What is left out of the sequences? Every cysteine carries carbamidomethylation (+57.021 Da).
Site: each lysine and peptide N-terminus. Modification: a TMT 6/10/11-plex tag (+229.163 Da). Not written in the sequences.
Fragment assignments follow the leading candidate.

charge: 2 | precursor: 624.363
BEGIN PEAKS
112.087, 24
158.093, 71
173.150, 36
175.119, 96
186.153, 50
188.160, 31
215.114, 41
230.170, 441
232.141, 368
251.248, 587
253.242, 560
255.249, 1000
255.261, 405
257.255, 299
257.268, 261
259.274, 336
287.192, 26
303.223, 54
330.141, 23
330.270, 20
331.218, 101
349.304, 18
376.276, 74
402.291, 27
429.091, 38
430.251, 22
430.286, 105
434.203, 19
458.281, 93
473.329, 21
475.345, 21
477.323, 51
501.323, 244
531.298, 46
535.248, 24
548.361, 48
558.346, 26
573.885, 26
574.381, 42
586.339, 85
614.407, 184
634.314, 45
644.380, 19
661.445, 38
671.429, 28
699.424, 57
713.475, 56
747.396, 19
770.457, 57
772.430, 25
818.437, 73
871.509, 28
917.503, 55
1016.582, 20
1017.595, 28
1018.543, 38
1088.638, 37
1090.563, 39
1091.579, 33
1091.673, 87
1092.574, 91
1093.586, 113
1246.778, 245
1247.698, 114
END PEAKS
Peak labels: tag ion = 230.170; y2 = 232.141; b3 = 501.323; b4 = 614.407; b2 = 430.286; b1 = 331.218; y1 = 175.119; y8 = 818.437; y1-NH3 = 158.093; b5 = 713.475; y9 = 917.503; a1 = 303.223; y6 = 634.314; y2-NH3 = 215.114; a2 = 402.291; imm R-NH3 = 112.087; y5 = 535.248; y3-NH3 = 330.141; a3 = 473.329; b8 = 1016.582; y4 = 434.203; y7 = 747.396
Possible peptides:
1. TVAIVTSDGR - near certain, 99%
Modified residues: only the fixed ones; Elemental formula: C50[13C]4H95N14[15N]O18; Calculated monoisotopic mass: 1246.7084 Da; From protein: U6 snRNA-associated Sm-like protein LSm8 (LSM8, A0A3Q2DFS3); Organism: Cyprinodon variegatus

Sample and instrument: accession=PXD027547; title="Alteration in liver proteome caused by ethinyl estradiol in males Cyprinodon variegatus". Sample source (organism): Cyprinodon variegatus. Recorded for this sample: run type: fraction series; material: liver; sex: male; TMT mix: 5 ethinyl estradiol 100 ng/L pools and 5 solvent control (DMSO) pools; time: 7 days exposure. Digested with trypsin. MS used: LTQ Orbitrap Elite.